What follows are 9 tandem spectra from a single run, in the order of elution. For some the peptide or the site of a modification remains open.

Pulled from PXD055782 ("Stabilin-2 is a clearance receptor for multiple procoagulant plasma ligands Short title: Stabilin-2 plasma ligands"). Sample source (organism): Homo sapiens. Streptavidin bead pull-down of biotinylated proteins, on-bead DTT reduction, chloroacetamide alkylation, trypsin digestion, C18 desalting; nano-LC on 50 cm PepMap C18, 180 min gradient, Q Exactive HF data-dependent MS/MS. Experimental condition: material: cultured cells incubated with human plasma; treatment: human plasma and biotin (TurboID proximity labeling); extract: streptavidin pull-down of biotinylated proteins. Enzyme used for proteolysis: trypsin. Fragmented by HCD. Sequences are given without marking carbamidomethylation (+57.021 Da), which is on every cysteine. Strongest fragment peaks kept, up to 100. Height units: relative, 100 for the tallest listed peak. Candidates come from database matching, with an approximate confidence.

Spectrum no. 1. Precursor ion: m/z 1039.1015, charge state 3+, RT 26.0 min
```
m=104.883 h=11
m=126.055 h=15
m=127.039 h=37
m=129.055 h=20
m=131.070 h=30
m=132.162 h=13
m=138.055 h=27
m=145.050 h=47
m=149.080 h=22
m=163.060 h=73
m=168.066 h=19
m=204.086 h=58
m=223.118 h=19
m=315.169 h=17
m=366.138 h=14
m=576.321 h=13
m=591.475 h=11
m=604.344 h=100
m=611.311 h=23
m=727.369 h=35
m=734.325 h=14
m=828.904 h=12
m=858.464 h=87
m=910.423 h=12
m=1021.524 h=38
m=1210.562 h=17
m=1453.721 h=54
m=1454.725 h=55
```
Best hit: no peptide assigned

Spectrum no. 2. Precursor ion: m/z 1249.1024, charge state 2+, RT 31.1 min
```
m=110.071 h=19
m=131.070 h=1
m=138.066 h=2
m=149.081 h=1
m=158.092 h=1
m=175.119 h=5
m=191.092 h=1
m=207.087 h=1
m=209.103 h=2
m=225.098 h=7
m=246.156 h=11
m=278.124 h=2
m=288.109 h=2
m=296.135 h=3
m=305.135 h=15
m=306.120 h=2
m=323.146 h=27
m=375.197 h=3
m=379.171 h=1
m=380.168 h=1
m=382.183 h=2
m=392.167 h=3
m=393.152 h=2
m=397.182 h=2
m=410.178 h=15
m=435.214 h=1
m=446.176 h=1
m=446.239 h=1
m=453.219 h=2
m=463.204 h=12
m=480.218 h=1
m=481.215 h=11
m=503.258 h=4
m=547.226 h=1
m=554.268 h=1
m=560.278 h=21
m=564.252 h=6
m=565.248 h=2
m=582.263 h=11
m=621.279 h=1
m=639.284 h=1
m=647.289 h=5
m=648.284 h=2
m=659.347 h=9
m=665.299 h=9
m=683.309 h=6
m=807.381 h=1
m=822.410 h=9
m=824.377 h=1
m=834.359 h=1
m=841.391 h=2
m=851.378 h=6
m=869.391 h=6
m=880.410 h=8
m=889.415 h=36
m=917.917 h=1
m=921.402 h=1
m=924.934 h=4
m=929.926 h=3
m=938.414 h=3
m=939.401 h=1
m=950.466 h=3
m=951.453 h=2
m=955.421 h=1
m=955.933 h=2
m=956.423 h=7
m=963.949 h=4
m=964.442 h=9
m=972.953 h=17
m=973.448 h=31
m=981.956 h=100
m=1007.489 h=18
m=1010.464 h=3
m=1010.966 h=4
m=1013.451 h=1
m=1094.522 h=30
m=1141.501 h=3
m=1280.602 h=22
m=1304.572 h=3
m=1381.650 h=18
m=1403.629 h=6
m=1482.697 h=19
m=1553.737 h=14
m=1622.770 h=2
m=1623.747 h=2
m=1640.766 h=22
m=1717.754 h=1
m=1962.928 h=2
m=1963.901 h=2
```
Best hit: unidentified

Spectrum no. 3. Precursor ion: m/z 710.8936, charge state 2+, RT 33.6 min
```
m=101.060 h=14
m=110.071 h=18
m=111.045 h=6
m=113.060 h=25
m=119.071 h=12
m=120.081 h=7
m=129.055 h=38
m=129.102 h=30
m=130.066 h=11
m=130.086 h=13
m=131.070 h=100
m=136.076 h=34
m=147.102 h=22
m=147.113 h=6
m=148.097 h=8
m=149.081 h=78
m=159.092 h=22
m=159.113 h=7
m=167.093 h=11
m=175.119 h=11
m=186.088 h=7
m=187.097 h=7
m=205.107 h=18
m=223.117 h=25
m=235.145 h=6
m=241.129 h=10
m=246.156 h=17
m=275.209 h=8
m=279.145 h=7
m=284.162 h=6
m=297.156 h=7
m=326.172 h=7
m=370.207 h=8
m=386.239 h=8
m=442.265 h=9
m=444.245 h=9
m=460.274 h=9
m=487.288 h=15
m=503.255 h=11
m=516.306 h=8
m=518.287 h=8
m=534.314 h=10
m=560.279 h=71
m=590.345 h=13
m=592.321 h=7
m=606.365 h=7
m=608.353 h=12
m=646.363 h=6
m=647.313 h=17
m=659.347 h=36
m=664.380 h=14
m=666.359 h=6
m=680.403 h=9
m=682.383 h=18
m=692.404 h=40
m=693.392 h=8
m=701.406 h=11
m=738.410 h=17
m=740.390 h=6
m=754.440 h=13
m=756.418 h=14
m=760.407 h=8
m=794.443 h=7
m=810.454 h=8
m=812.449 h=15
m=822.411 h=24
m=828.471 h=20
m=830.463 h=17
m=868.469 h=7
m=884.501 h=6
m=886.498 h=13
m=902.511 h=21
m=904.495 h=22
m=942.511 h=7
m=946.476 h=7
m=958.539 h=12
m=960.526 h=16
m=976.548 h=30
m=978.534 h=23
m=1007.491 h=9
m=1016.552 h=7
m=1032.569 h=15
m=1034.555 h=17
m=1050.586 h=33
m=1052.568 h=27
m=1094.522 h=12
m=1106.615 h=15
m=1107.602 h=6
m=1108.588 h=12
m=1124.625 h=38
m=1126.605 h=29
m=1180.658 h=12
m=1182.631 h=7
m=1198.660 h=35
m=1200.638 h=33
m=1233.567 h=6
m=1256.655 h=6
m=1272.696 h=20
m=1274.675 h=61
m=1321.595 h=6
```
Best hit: no confident match

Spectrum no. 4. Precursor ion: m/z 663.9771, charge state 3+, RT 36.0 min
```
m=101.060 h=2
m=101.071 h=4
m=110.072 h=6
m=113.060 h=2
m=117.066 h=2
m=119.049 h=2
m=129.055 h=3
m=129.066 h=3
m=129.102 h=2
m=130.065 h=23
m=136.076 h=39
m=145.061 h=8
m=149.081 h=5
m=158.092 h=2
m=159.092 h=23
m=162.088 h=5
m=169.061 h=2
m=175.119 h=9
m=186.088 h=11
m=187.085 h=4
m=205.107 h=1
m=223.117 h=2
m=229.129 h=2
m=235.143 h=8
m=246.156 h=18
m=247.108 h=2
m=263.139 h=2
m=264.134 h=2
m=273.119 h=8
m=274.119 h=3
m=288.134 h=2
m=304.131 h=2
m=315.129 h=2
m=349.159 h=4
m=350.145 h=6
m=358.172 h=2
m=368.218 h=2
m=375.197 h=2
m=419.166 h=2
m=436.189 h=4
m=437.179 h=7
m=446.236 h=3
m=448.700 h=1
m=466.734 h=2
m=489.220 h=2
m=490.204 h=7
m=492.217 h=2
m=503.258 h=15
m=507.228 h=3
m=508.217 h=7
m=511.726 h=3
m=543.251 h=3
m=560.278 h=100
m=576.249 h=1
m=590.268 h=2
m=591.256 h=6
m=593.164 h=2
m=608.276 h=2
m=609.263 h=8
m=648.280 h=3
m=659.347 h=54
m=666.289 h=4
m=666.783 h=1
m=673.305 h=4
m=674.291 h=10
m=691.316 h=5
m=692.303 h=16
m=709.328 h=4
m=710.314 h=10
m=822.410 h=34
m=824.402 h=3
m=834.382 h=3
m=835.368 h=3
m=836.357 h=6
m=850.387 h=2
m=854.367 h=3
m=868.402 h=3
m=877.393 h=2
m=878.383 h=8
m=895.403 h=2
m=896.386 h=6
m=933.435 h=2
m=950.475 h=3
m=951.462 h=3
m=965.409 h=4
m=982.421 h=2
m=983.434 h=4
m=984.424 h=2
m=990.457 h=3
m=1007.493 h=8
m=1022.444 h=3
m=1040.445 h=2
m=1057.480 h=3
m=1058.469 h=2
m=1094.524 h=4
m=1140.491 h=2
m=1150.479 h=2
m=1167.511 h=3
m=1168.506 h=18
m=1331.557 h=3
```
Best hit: not identified

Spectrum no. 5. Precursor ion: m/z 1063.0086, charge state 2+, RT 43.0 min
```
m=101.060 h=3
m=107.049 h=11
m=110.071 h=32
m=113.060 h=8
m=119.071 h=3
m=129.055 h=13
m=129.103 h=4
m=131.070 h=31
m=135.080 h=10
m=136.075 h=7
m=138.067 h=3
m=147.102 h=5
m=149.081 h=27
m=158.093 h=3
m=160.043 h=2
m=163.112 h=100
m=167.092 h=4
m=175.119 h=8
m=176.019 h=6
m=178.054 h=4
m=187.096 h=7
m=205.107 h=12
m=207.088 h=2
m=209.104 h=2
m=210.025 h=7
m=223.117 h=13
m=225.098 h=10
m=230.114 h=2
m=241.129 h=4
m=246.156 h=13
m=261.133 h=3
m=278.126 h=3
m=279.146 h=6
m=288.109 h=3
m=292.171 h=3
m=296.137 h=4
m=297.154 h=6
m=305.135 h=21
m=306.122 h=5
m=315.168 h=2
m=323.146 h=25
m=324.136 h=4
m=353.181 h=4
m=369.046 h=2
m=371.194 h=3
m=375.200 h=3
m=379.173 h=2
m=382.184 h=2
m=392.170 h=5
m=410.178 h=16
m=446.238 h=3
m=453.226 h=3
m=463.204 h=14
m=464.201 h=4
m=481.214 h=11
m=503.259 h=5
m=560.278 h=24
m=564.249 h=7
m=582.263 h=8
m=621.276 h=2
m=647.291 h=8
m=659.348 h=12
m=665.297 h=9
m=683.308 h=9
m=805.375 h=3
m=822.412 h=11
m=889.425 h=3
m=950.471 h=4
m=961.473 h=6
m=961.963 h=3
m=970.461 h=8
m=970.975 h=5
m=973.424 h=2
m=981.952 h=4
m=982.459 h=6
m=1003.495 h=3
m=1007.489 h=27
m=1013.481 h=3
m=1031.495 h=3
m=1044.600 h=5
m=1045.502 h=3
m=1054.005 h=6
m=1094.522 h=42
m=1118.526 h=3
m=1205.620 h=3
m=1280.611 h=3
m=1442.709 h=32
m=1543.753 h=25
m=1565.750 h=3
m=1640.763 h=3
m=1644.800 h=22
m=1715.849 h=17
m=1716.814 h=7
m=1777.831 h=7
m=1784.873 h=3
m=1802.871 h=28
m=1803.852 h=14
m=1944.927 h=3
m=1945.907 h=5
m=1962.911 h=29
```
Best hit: no confident match

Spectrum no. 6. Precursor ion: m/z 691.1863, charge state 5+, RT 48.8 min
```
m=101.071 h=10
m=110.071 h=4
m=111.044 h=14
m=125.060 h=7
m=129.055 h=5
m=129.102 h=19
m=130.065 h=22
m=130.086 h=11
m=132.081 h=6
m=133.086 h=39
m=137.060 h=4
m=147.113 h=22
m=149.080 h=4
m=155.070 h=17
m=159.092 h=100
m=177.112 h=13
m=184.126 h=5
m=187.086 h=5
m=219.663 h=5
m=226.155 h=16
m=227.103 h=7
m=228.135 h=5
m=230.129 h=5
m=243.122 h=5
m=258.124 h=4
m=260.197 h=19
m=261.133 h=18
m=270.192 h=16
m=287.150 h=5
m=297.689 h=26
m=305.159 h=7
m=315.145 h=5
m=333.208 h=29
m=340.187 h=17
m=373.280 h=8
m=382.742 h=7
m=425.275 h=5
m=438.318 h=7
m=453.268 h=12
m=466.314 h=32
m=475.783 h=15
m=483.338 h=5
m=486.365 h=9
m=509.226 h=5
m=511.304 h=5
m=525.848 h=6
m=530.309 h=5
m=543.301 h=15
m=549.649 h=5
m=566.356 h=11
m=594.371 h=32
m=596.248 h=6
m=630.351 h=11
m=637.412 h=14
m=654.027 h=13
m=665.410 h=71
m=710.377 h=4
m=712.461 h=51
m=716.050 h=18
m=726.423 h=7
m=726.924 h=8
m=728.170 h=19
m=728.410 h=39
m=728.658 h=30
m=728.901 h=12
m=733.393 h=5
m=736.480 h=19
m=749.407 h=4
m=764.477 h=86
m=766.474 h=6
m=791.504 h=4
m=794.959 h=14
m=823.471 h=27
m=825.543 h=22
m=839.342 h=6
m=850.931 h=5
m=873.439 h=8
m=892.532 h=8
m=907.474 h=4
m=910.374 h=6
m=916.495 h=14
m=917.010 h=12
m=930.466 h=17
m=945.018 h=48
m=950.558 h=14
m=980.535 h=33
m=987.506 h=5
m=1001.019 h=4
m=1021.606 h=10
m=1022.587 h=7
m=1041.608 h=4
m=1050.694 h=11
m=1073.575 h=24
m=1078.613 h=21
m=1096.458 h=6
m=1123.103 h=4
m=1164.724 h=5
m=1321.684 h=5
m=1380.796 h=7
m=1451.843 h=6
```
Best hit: no peptide assigned

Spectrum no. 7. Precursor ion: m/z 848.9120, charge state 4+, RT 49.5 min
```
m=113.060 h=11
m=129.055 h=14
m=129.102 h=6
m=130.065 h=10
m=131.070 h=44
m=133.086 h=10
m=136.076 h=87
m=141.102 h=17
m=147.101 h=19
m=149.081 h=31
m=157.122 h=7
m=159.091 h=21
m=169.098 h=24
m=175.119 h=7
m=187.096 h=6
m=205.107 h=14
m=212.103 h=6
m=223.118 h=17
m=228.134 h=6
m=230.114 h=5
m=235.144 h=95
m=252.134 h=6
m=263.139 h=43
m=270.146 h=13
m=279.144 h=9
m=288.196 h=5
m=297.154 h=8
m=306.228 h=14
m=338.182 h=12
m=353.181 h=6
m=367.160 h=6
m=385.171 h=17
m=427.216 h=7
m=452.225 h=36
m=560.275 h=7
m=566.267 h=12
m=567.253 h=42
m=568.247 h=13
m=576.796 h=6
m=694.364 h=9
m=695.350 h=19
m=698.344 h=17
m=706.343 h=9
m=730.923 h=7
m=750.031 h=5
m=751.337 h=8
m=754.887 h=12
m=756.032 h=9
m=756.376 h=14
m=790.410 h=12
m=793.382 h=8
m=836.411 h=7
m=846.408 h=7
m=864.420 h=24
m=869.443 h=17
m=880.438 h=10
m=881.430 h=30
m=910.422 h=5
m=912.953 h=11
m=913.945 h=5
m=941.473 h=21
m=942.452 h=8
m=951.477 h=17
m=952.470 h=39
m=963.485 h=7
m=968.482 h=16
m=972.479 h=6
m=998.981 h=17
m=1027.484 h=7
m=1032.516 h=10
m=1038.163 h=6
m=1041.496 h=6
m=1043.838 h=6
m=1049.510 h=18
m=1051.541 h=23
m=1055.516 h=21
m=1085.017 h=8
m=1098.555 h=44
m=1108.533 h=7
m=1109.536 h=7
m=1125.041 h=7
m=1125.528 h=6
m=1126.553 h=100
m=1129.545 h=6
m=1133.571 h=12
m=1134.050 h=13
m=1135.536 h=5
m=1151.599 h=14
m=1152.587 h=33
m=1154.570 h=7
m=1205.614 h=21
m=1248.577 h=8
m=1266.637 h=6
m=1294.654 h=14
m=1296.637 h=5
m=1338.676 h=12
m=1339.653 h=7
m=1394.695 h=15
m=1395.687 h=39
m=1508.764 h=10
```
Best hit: no confident match

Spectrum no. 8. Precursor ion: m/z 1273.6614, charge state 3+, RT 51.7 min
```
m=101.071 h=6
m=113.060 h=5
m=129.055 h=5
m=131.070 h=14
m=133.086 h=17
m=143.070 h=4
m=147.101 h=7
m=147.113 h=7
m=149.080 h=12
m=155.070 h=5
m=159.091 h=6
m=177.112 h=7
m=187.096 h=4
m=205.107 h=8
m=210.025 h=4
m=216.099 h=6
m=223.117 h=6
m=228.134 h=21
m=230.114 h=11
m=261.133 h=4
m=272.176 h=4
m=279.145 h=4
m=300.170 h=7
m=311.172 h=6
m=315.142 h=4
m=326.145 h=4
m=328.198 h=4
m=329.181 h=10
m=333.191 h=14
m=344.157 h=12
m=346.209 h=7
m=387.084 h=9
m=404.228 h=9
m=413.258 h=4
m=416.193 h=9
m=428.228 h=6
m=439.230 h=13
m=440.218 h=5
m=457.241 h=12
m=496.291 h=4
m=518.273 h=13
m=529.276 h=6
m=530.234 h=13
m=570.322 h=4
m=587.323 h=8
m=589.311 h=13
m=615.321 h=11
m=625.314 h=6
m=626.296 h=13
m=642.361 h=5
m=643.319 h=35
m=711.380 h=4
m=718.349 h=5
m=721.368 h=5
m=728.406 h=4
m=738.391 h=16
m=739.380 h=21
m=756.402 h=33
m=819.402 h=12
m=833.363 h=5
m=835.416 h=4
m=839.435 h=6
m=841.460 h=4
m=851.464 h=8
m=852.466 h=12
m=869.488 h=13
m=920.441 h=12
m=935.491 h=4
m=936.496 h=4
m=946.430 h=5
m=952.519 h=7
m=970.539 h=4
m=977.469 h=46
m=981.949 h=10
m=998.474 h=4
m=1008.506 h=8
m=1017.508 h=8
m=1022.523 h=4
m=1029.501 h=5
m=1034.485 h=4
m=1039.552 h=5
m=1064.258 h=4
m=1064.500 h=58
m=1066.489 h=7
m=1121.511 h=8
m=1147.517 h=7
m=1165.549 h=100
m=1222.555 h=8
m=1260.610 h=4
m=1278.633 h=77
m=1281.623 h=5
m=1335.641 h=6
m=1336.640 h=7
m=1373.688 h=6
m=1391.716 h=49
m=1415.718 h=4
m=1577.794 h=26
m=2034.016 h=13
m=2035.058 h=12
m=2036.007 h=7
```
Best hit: no confident match

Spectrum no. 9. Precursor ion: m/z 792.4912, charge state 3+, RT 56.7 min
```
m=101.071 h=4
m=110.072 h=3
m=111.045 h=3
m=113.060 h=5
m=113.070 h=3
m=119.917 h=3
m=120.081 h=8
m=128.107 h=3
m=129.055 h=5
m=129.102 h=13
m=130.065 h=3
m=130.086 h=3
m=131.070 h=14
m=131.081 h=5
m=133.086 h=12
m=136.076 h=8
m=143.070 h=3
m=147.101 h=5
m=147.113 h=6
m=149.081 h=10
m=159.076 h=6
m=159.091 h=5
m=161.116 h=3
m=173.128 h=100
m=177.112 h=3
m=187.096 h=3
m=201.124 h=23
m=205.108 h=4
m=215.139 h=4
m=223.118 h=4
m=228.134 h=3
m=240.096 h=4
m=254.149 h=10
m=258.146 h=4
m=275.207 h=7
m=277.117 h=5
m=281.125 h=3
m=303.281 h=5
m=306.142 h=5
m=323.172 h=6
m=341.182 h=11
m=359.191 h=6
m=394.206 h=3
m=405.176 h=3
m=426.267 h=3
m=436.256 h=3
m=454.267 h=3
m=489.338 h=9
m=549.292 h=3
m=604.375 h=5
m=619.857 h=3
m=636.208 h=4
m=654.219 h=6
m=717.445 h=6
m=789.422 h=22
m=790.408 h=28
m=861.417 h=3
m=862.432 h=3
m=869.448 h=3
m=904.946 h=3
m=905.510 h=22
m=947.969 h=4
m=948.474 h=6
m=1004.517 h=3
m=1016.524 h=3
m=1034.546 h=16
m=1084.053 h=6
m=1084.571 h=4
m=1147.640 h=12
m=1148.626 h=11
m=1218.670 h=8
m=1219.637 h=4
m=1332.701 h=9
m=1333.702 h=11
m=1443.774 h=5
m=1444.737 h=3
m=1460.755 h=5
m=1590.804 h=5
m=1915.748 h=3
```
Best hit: no peptide assigned